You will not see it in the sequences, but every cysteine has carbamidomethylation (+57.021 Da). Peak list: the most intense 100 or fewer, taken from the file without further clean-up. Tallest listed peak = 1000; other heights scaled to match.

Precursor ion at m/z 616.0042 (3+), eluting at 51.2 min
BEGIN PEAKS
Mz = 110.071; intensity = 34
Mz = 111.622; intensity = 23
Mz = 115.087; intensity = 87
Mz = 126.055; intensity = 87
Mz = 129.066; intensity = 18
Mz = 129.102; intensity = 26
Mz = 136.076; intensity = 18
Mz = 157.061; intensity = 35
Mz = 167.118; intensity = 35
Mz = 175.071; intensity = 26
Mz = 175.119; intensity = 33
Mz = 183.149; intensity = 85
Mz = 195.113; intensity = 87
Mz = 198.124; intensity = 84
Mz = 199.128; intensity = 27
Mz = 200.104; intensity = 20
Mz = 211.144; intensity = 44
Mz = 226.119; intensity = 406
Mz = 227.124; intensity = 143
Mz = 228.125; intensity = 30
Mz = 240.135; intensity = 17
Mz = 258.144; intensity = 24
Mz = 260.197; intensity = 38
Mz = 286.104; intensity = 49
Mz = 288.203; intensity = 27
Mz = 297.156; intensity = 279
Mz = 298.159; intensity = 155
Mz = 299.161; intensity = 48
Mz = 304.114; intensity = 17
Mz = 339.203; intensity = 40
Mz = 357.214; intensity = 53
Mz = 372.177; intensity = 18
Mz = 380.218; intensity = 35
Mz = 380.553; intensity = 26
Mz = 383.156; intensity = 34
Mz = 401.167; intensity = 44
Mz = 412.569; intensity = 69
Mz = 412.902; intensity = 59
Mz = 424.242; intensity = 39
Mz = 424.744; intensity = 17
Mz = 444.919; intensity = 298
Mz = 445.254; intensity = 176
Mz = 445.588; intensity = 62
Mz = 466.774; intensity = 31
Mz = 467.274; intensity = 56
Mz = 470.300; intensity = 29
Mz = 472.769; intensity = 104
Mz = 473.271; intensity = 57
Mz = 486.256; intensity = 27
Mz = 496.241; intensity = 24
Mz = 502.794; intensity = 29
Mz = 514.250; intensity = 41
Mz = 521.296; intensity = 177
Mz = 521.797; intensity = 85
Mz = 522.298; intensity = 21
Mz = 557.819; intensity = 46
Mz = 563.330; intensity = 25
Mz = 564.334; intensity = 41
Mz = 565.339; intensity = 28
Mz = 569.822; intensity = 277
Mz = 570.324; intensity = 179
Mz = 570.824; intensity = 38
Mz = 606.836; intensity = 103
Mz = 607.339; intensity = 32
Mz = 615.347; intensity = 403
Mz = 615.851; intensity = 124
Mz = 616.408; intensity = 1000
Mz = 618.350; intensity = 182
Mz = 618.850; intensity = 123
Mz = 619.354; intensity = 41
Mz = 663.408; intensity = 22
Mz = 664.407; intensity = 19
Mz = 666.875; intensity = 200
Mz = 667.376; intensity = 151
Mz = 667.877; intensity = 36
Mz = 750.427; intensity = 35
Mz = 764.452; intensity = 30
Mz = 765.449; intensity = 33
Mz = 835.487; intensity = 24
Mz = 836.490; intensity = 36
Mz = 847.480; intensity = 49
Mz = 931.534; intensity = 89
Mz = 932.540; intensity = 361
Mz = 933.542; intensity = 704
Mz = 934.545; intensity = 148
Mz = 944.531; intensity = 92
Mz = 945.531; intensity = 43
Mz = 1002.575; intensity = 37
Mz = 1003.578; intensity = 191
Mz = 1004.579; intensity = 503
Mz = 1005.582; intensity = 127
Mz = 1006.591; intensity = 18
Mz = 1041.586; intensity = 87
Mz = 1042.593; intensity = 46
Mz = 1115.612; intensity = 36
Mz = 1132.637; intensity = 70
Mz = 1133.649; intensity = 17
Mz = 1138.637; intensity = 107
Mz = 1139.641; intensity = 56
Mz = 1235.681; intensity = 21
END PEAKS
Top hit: SSEPLPPPPPPPHVELR
Confidence: near certain, 99%
Modifications: none; Elemental formula: C85H132N22O24; Theoretical neutral mass: 1844.9785 Da; Bonds covered: 12 of 16; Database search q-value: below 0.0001; Source protein: Ras-interacting protein 1 (Rasip1, Q3U0S6); Taxon: Mus musculus; Order not shown by the fragments: P12-E15
Labelled peaks: immonium H = 110.071 | b2-H2O = 157.061 | b2 = 175.071 | y1 = 175.119 | b3-H2O = 286.104 | y2 = 288.203 | b3 = 304.114 | b4-H2O = 383.156 | b4 = 401.167 | y7++ = 424.242 | y7++ isotope = 424.744 | y8++ = 472.769 | y8++ isotope = 473.271 | a5 = 486.256 | b5-H2O = 496.241 | b5 = 514.250 | y9++ = 521.296 | y9++ isotope = 521.797 | y9++ 2nd isotope = 522.298 | y10++ = 569.822 | y10++ isotope = 570.324 | y10++ 2nd isotope = 570.824 | y11++ = 618.350 | y11++ isotope = 618.850 | y11++ 2nd isotope = 619.354 | y12++ = 666.875 | y12++ isotope = 667.376 | y12++ 2nd isotope = 667.877 | y6 = 750.427 | y7 = 847.480 | y8 = 944.531 | y8 isotope = 945.531 | y9 = 1041.586 | y9 isotope = 1042.593 | y10 = 1138.637 | y10 isotope = 1139.641 | y11 = 1235.681

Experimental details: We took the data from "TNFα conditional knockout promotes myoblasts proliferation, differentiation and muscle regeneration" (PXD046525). Species: Mus musculus. Experimental condition: material: primary myoblasts; genotype: floxed control (Tnf flox); time: 2 days differentiation; extract: nuclear protein fraction. Protease for the digest: trypsin. The instrument in this experiment was Orbitrap Exploris 480; ions were fragmented by HCD.